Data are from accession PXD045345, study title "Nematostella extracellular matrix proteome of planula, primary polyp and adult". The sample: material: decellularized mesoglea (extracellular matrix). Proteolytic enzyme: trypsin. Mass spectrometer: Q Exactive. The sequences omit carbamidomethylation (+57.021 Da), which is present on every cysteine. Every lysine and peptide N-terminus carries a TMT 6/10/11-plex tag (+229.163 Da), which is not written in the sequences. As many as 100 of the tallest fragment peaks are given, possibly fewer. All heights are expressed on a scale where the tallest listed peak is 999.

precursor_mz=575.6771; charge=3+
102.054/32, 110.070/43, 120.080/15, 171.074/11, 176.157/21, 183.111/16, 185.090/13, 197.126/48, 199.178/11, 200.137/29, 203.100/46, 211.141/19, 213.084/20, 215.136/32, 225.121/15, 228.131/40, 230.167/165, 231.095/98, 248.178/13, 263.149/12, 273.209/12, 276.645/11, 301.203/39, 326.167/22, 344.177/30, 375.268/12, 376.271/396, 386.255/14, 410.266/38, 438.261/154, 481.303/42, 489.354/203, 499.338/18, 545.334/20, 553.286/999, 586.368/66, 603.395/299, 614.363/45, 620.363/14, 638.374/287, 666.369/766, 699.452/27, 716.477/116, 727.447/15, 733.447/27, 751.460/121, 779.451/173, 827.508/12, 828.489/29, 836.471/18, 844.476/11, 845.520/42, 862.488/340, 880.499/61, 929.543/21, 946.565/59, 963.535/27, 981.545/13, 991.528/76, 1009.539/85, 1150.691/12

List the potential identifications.
AHDLITELNLK
Estimated confidence: 99%

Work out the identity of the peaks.
553.286 is b3+ | 666.369 is b4+ | 376.271 is y1+ | 862.488 is b6-H2O+ | 603.395 is y3+ | 638.374 is a4+ | 489.354 is y2+ | 779.451 is b5+ | 230.167 is tag ion | 438.261 is b2+ | 751.460 is a5+ | 716.477 is y4+ | 231.095 is int TE | 1009.539 is b7+ | 991.528 is b7-H2O+ | 586.368 is y3-NH3+ | 880.499 is b6+ | 946.565 is y6+ | 197.126 is int IT-H2O | 203.100 is int TE-CO | 110.070 is immonium H | 845.520 is y5+ | 228.131 is int LN | 301.203 is b1+ | 410.266 is a2+ | 215.136 is int IT | 102.054 is immonium E | 344.177 is int ITE | 200.137 is int LN-CO | 828.489 is y5-NH3+ | 699.452 is y4-NH3+ | 326.167 is int ITE-H2O | 929.543 is y6-NH3+ | 213.084 is int TE-H2O | 981.545 is a7+ | 273.209 is a1+ | 827.508 is y5-H2O+

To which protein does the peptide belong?
5'-nucleotidase (NEMVEDRAFT_v1g116849, A7SFU1), residues 111 to 121.

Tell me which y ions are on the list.
y1, y2, y3, y4, y5 and y6.

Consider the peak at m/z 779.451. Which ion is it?
It is b5+ at m/z 779.451: the first 5 residues (AHDLI), charge 1+.

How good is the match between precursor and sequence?
Compared with the calculated m/z (575.6819), the error amounts to -8.3 ppm.